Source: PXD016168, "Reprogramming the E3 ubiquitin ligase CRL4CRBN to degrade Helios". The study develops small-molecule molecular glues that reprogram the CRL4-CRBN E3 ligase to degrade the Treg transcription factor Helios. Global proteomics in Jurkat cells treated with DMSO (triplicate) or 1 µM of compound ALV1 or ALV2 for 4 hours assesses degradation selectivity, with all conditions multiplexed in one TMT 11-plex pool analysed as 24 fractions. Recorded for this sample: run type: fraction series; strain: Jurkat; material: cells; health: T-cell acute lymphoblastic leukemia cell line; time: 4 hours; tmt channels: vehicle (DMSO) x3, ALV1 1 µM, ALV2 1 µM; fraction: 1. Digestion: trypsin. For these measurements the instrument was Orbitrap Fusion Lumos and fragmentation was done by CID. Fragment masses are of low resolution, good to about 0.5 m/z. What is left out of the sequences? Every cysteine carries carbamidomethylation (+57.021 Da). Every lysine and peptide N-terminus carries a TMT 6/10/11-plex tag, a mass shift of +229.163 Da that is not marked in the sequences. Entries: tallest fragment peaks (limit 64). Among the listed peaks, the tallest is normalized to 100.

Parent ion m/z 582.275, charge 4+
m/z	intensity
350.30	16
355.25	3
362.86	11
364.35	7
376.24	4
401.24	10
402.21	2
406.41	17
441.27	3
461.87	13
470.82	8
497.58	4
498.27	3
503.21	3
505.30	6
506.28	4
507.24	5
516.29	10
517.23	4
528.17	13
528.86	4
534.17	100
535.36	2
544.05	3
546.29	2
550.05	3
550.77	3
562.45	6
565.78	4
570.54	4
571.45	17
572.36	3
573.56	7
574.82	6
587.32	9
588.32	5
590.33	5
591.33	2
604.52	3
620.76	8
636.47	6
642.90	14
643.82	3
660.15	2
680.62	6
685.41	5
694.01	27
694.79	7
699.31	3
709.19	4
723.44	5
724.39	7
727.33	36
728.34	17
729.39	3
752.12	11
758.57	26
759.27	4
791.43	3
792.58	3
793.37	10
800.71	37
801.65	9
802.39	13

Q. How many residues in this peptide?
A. It contains 18 residues.

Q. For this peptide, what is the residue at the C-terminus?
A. R, arginine.

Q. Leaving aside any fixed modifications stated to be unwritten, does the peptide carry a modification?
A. No, none.

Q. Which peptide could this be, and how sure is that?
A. LCSHPGCTEDESHADLLR
Certainty: secure

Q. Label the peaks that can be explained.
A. 362.86 [y6^2], 401.24 [y3], 402.21 [y3 M+1], 406.41 [y7^2], 470.82 [y8^2], 498.27 [y4-H2O], 503.21 [b2], 516.29 [y4], 517.23 [y4 M+1], 528.17 [y9^2 or y14-H2O^3], 534.17 [y14^3], 587.32 [y5], 590.33 [b3], 591.33 [b3 M+1], 694.01 [b10^2], 724.39 [y6], 727.33 [b4], 728.34 [b4 M+1], 752.12 [y13^2], 758.57 [b11^2], 800.71 [y14^2]

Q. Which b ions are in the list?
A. b2, b3, b4, b10 and b11.

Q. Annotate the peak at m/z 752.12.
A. m/z: 752.12 | Ion: y13^2 | Description: the last 13 residues (GCTEDESHADLLR), charge 2+